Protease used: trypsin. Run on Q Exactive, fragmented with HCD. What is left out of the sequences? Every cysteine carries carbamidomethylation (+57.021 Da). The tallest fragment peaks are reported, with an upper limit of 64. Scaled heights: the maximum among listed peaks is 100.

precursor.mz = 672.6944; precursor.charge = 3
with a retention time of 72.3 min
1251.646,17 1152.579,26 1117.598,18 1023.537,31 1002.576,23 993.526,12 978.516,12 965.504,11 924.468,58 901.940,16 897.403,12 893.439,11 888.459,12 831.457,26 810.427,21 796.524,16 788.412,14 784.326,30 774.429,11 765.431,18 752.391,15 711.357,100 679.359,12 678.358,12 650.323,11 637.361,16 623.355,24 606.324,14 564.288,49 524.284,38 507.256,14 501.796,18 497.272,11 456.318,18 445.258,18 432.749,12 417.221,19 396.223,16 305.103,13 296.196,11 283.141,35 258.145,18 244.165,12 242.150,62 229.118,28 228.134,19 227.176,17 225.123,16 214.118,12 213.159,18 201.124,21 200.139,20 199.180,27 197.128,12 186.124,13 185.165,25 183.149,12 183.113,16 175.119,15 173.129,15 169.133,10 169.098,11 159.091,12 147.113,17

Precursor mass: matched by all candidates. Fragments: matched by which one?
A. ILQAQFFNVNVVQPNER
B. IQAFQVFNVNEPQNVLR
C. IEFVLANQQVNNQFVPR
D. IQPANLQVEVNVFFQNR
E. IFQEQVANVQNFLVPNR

Which one? D, IQPANLQVEVNVFFQNR. Matched b and y ion counts: 2 for A, 2 for B, 2 for C, 14 for D and 1 for E.

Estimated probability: 0.99
Peak annotations: [(175.119, "y(1)"), (225.123, "b(2)-NH3"), (242.150, "b(2)"), (283.141, "internal PAN"), (396.223, "internal PANL"), (417.221, "y(3)"), (507.256, "b(5)-NH3"), (524.284, "b(5)"), (564.288, "y(4)"), (623.355, "internal PANLQV"), (637.361, "b(6)"), (711.357, "y(5)"), (765.431, "b(7)"), (810.427, "y(6)"), (924.468, "y(7)"), (993.526, "b(9)"), (1023.537, "y(8)"), (1152.579, "y(9)"), (1251.646, "y(10)")]